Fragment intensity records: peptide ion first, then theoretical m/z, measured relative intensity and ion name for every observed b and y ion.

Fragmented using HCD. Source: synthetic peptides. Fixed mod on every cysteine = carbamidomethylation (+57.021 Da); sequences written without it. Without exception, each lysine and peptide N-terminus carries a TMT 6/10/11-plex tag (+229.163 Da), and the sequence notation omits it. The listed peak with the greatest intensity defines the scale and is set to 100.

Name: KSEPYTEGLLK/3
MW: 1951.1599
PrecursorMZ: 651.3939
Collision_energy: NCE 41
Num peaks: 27
294.22 11 b1^2+
337.73 16 b2^2+
376.28 100 y1
402.26 87 b3^2+
450.78 49 b4^2+
489.36 71 y2
532.31 39 b5^2+
575.34 2 y8^2+
582.84 20 b6^2+
587.43 19 b1
602.44 15 y3
647.36 30 b7^2+
659.47 54 y4
674.46 13 b2
675.87 43 b8^2+
732.41 9 b9^2+
788.51 24 y5
803.50 32 b3
889.56 26 y6
900.56 8 b4
1052.62 6 y7
1063.62 6 b5
1149.67 16 y8
1278.71 3 y9
1293.71 5 b7
1350.73 7 b8
1365.75 5 y10

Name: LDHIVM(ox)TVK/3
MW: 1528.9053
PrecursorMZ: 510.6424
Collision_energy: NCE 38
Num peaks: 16
298.17 50 b3^2+
343.25 3 b1
354.72 18 b4^2+
362.22 1 y4^2+
376.28 38 y1
404.25 6 b5^2+
458.28 50 b2
475.34 26 y2
477.77 4 b6^2+
576.39 30 y3
594.34 6 y8^2+
595.34 100 b3
708.42 13 b4
723.43 10 y4
807.49 4 b5
822.50 3 y5

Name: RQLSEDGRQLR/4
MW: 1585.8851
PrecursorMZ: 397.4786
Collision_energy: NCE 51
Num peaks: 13
175.12 100 y1
193.64 21 b1^2+
208.63 1 y3^2+
257.67 18 b2^2+
288.20 27 y2
315.20 28 y5^2+
357.73 8 b4^2+
386.27 39 b1
416.26 29 y3
422.25 3 b5^2+
479.76 6 b6^2+
514.33 2 b2
627.41 3 b3

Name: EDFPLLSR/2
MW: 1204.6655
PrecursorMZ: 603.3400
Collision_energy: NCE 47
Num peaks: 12
175.12 51 y1
262.15 11 y2
359.21 20 b1
375.24 6 y3
474.24 100 b2
488.32 3 y4
585.37 13 y5
621.31 77 b3
718.36 17 b4
732.44 37 y6
831.45 13 b5
847.47 4 y7

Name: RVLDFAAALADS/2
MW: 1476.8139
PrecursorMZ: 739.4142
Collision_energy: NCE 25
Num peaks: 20
221.08 5 y2
292.11 3 y3
386.27 1 b1
405.20 4 y4
466.28 2 b6^2+
476.24 2 y5
501.80 8 b7^2+
537.32 29 b8^2+
547.27 1 y6
593.86 53 b9^2+
598.42 2 b3
629.38 52 b10^2+
686.89 100 b11^2+
713.45 13 b4
765.38 4 y8
931.56 2 b6
1002.59 3 b7
1073.63 7 b8
1186.71 4 b9
1257.75 1 b10

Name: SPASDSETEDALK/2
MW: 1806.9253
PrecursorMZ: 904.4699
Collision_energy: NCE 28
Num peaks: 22
317.20 100 b1
376.28 54 y1
485.29 11 b3
489.36 15 y2
560.40 96 y3
572.32 7 b4
675.42 14 y4
687.35 64 b5
746.37 42 y12^2+
774.38 5 b6
804.47 8 y5
1004.47 3 b8
1034.56 4 y7
1121.59 35 y8
1133.52 6 b9
1236.62 4 y9
1248.54 34 b10
1319.58 7 b11
1323.65 5 y10
1394.68 2 y11
1432.66 7 b12
1491.74 24 y12

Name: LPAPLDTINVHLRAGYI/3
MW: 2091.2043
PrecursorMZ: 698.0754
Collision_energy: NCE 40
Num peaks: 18
132.10 3 y1
295.17 2 y2
343.25 40 b1
415.24 8 y7^2+
440.31 5 b2
511.34 100 b3
579.32 14 y5
721.48 13 b5
829.47 29 y7
836.51 27 b6
928.54 11 y8
937.56 10 b7
1042.58 28 y9
1050.64 2 b8
1155.66 3 y10
1164.68 3 b9
1256.71 3 y11
1371.74 3 y12

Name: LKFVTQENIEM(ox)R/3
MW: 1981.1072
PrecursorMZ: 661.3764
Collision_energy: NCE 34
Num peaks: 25
175.12 38 y1
322.15 43 y2
343.25 18 b1
350.76 41 b2^2+
424.29 73 b3^2+
451.20 4 y3
468.22 1 y7^2+
473.83 100 b4^2+
524.35 42 b5^2+
564.28 2 y4
588.38 35 b6^2+
652.90 55 b7^2+
678.32 5 y5
700.51 2 b2
709.92 69 b8^2+
766.47 25 b9^2+
807.37 3 y6
820.44 3 y11^2+
830.99 48 b10^2+
847.58 2 b3
904.51 3 b11^2+
935.43 2 y7
946.65 3 b4
1036.47 4 y8
1047.70 2 b5